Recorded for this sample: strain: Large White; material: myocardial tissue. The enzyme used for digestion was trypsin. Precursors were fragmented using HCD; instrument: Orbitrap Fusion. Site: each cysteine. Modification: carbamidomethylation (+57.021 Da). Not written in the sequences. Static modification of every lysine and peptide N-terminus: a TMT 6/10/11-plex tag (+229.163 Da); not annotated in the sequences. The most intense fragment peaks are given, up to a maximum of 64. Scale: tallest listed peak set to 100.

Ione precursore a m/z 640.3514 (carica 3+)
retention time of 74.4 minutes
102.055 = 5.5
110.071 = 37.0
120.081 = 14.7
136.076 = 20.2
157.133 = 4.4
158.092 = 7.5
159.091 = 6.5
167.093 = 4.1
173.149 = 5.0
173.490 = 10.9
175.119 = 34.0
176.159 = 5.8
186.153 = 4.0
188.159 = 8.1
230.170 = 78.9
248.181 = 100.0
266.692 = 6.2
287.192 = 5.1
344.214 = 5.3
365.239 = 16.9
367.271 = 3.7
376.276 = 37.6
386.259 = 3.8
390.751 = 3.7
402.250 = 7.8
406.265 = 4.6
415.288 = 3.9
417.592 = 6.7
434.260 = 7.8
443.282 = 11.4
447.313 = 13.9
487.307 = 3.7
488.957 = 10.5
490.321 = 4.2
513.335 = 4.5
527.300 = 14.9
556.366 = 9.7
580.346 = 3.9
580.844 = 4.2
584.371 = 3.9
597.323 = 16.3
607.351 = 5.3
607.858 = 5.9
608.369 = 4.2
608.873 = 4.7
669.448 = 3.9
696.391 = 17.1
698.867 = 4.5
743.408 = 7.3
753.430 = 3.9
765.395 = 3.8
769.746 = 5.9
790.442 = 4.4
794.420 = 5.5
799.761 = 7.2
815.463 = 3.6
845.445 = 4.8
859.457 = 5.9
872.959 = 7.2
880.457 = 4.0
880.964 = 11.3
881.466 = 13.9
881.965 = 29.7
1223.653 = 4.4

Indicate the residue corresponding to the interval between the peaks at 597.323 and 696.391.
The two peaks differ by 99.068; this matches valine (V), residue mass 99.068.

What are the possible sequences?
{"GFYVYQEGVKN[Deamidated]R": "almost certain"}

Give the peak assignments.
102.055: imm E
120.081: imm F
136.076: imm Y
158.092: y1-NH3
175.119: y1
230.170: whole tag
287.192: b1
402.250: y5(2+)
406.265: a2
434.260: b2
597.323: b3
696.391: b4
815.463: b10(2+)
859.457: b5
1223.653: y8

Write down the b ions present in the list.
b1, b2, b3, b4, b5 and b10.

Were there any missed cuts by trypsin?
Missed sites: 1, after K10.